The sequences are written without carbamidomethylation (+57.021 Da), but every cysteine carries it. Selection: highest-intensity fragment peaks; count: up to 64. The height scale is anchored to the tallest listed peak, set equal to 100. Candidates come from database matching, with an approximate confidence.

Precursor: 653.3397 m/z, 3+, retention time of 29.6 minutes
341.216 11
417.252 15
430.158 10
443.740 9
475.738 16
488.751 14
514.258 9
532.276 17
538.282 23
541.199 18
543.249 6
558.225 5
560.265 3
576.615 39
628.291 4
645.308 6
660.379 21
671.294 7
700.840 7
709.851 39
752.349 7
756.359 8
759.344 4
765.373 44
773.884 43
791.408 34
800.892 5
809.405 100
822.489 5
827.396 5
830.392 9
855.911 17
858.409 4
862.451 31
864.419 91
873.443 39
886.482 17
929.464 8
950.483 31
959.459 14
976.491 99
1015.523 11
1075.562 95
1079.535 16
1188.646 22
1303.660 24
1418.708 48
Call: VLQAQDDIVNAMKDQAAK
Confidence: near certain, 99%
Modifications: none
Cleavages seen: 13 of 17
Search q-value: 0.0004
Peaks accounted for:
809.41  y15++
976.49  y9+
1075.56  y10+
864.42  y16-H2O++
1418.71  y13+
765.37  y14-NH3++
773.88  y14++
873.44  y16++
709.85  y13++
791.41  y7+
862.45  y8+
1303.66  y12+
538.28  y10++
1188.65  y11+
660.38  y6+
532.28  y5+
1079.54  b10-NH3+
417.25  y4+
488.75  y9++
959.46  y9-NH3+
341.22  b3+
430.16  int AQDD
514.26  y5-H2O+
700.84  y13-H2O++
752.35  b7-H2O+
800.89  y15-NH3++

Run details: The sample was taken from Arabidopsis thaliana. Recorded for this sample: material: rosette leaf, StrepTactin affinity eluate. Protease: trypsin. Instrument: Q Exactive.